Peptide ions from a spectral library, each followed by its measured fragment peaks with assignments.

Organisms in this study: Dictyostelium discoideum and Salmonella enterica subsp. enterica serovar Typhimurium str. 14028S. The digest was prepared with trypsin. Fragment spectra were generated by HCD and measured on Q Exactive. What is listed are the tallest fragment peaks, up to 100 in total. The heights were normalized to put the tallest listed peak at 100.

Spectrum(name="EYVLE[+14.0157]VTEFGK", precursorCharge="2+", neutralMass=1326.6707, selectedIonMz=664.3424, mzs=np.array([101.0705,102.0546,104.0502,104.0568,110.0708,116.0702,120.0804,129.1017,130.0855,136.0749,141.1008,143.1171,147.1121,159.0753,159.0901,159.1118,173.1277,175.1179,183.1120,185.1639,186.1224,187.1428,197.1275,199.1795,201.1221,202.0836,204.1330,213.1581,215.1378,220.0960,225.1222,227.1741,228.1324,229.1533,231.0950,235.1420,241.1534,242.1487,243.1324,247.1062,254.1487,256.1273,257.1498,263.1374,265.1167,265.1399,275.1013,293.1115,312.1524,326.1692,330.1632,333.1901,342.2003,346.1741,351.2008,351.2443,355.1956,356.2125,374.1687,378.1638,392.1792,399.2215,403.2032,406.2231,435.1832,455.2094,457.2617,459.2568,462.2320,473.2224,480.2434,487.2518,505.2606,568.2919,581.2898,586.2988,630.3057,662.3433,680.2449,680.3572,714.3741,715.3571,733.3655,791.3812,795.3574,805.4038,814.4487,823.4148,859.3614,872.4596,908.4412,918.4766,936.4998,972.4467,974.4570,1028.5295,1029.5175,1035.5695,1085.5730,1100.5686]), intensities=np.array([2,5,1,2,4,9,14,15,7,28,1,4,13,4,2,4,3,5,3,15,5,3,6,6,4,3,22,8,6,3,3,2,6,11,8,5,3,4,4,29,1,17,13,3,100,2,20,68,4,5,4,2,2,14,41,1,8,9,34,5,18,1,2,2,1,4,3,4,6,6,17,13,3,4,43,2,4,3,1,46,1,1,3,4,3,5,1,52,3,4,4,2,50,3,1,4,3,18,2,3]), label=["","a1","","","","","immonium F","y1-H2O","y1-NH3","immonium Y","","","y1","","","","internal-VT-CO","","internal-VT-H2O","internal-VL-CO","y2-H2O","","","","internal-VT","","y2","internal-VL","internal-E[+14.0157]V-CO","","internal-E[+14.0157]V-H2O","","","internal-LE[+14.0157]-CO","internal-TE","internal-YV-CO","","","internal-E[+14.0157]V","","","","internal-LE[+14.0157]","internal-YV","a2","","b2-H2O","b2","internal-VTE-H2O","","internal-VTE","y3-H2O","","","y3","","","","b3-H2O","internal-TEF","b3","","y7-H2O²⁺","","internal-TEFG","","internal-LE[+14.0157]VT","","y4-H2O","internal-E[+14.0157]VTE","y4","b4-H2O","b4","","y5","","b5-H2O","y6-H2O","","y6","","","","","","y7-H2O","","y7","","","","","y8","","","","","y9","",""])
Probability correct: 0.90

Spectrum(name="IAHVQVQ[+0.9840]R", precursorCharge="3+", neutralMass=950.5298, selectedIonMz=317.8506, mzs=np.array([100.0756,101.0596,101.0710,102.0549,102.0916,107.6670,109.1727,110.0714,111.0439,116.0707,118.0863,120.0805,123.1168,125.0604,129.0544,129.1021,130.0862,135.0439,136.0755,136.0863,138.0661,141.1014,143.1174,147.0648,147.1123,157.1334,158.0923,165.0751,166.0604,169.0965,173.1283,175.1188,181.1081,186.1231,187.1079,192.0761,197.1293,198.0927,200.1641,201.1228,204.1338,205.1174,209.1028,209.1385,214.1429,219.1329,219.6441,225.0411,225.1013,237.1332,241.1423,244.1647,257.1452,257.2254,261.1596,269.1243,282.1563,286.1485,287.1360,300.1648,303.2039,304.1607,308.1707,310.1141,322.1849,375.6980,384.2107,389.1978,393.2552,402.2065,403.2288,408.2342,411.2137,419.7294,423.3371,513.2758,514.2617,531.2877,557.1620,595.3207,630.3554,767.4118]), intensities=np.array([3,2,3,2,17,2,2,35,12,2,62,12,25,2,22,27,18,50,12,8,3,3,8,11,28,2,4,8,13,2,11,48,26,2,3,28,2,2,47,12,19,4,98,9,4,3,3,2,2,9,3,3,2,4,3,3,2,4,2,2,3,9,20,3,10,9,41,2,3,5,16,2,4,35,2,4,12,36,2,14,100,2]), label=["","","immonium Q","","","","","immonium H","","","","","","","","","","","","","","","","","","a2","y1-NH3","","","","","y1","","","","","","","","","","","","","","","","","","","","","","","","","","y2-H2O","y2-NH3","","","y2","internal-AHV","","b3","y6-NH3²⁺","y6²⁺","","","","y3","","y7-NH3²⁺","y7²⁺","","y4-H2O","y4-NH3","y4","","","y5","y6"])
Probability correct: 0.99